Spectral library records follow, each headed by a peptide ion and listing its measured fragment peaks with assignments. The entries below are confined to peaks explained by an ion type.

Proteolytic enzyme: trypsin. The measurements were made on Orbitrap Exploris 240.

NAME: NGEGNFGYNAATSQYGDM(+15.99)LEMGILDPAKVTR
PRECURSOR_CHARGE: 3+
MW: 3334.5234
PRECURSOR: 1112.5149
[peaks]
155.045=4 b2-NH3
172.072=17 b2
175.119=8 y1
283.104=6 b3-H2O
301.115=15 b3
336.213=10 y6^2
375.234=8 y3
455.152=12 b5-NH3
503.330=7 y4
602.221=12 b6-NH3
619.251=7 b6
659.244=5 b7-NH3
671.420=100 y6
786.448=18 y7
899.535=21 y8
1007.393=6 b10-NH3
1069.638=26 y10
1121.056=9 y20^2
1156.565=5 y21^2
1157.076=8 y21^2+i
1192.083=8 y22^2
1200.677=23 y11
1249.119=10 y23^2
1329.725=13 y12
1359.152=8 y25^2
1359.647=26 y25^2+i
Confidence: secure

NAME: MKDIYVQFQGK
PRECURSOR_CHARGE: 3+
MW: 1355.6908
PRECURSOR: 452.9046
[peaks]
204.134=64 y2
314.183=22 y3-H2O
315.168=62 y3-NH3
332.192=20 y3
375.171=32 b3
479.262=78 y4
488.255=34 b4
590.292=100 y5-NH3
607.320=52 y5
623.326=68 a5
651.315=19 b5
Confidence: secure

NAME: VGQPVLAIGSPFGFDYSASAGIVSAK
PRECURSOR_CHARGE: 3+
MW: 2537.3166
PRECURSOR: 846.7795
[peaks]
159.077=7 SA internal
169.133=18 PV-CO internal
185.129=9 LA internal
186.087=8 GQ internal
187.109=8 VS internal
197.129=33 PV internal
201.124=9 y2-NH3
217.134=25 PF-CO internal
218.150=20 y2
223.108=10 YS-CO internal
245.129=19 PF internal
251.103=12 YS internal
285.156=26 b3
302.150=19 PFG internal
305.182=66 y3
310.213=23 PVL internal
329.183=14 AIGS internal
381.249=38 PVLA internal
382.208=23 b4
389.181=12 GSPF internal
404.251=39 y4
481.276=16 b5
494.334=25 PVLAI internal
517.335=8 y5
564.244=51 PFGFD internal
574.359=49 y6
594.361=20 b6
645.394=32 y7
665.398=38 b7
727.305=10 PFGFDY internal
732.425=96 y8
778.484=28 b8
803.463=79 y9
808.896=40 y16^2
890.494=100 y10
922.535=15 b10
1053.557=49 y11
1168.587=46 y12
1315.661=17 y13
1372.669=34 y14
Confidence: secure

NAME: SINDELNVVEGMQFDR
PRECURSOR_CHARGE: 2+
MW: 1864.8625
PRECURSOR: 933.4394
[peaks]
173.128=44 a2
175.119=28 y1
183.113=19 b2-H2O
200.139=11 IN-CO internal
201.123=26 b2
228.134=41 IN internal
230.077=17 ND internal
290.146=7 y2
297.157=8 b3-H2O
315.167=7 b3
341.112=7 NDE-H2O internal
359.118=18 NDE internal
430.195=9 b4
437.214=7 y3
472.207=8 INDE internal
541.230=14 b5-H2O
559.237=10 b5
565.275=13 y4
696.316=6 y5
753.337=53 y6
769.336=7 b7-NH3
864.367=7 y7-H2O
882.377=58 y7
885.430=8 b8
981.446=100 y8
1080.513=41 y9
1177.526=8 y10-NH3
1194.558=83 y10
1307.642=41 y11
1436.687=8 y12
1551.723=12 y13
1665.766=11 y14
Confidence: secure